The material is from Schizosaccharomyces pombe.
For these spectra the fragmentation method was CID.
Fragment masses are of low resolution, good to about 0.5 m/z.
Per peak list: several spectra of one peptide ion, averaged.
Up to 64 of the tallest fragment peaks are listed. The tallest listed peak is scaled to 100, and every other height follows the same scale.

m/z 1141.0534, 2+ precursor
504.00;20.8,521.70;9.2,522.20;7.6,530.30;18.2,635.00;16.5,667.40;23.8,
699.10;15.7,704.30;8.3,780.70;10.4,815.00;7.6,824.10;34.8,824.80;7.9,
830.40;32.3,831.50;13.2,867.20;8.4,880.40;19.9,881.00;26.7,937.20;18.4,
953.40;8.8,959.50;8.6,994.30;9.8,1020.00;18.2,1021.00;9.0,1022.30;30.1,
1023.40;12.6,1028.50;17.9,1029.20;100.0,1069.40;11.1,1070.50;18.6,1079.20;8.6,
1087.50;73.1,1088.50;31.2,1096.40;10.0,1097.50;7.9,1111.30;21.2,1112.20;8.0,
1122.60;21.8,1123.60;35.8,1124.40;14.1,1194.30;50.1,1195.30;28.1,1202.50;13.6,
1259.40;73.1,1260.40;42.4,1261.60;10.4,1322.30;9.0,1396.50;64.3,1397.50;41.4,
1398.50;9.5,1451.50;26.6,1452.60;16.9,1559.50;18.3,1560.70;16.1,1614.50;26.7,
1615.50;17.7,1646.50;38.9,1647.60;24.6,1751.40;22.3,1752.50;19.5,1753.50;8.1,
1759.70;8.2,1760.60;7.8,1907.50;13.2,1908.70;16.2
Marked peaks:
530.30  y5
667.40  y6 +H
830.40  y7 +Y
959.50  y8 +E
1087.50  y9 +Q
1202.50  y10 +D
1259.40  y11 +G
1396.50  y12 +H
1559.50  y13 +Y
1646.50  y14 +S
824.10  y14++
1759.70  y15 +L
880.40  y15++
1029.20  y18++ +PSI
522.20  b5
635.00  b6 +L
1022.30  b9 +SYH
1079.20  b10 +G
1194.30  b11 +D
1322.30  b12 +Q
1451.50  b13 +E
1614.50  b14 +Y
1751.40  b15 +H
1907.50  b17 +GV
1069.40  y9-H2O
815.00  y14-H2O++
1020.00  y18-H2O++
504.00  b5-H2O
704.30  b7-H2O
867.20  b8-H2O
994.30  a9
831.50  y7 M+1
1023.40  b9 M+1
1088.50  y9 M+1
1195.30  b11 M+1
1260.40  y11 M+1
1397.50  y12 M+1
1452.60  b13 M+1
1560.70  y13 M+1
1615.50  b14 M+1
1647.60  y14 M+1
1752.50  b15 M+1
1760.60  y15 M+1
1908.70  b17 M+1
Leading candidate: Q(pyro)IPSILSYHGDQEYHGVQAR - 0.99
Modified residues: cyclisation to pyroglutamate on Q1; Formula: C101H149N29O32; Intensity explained: 79%; Bonds covered: 13 of 19; From protein: Heat shock protein 70 homolog C57A7.12 (SPAC57A7.12, P87142); Residues: 57-76; Taxon: Schizosaccharomyces pombe; Residues the ladder does not order: Q1-I2, P3-I5, G16-V17, Q18-R20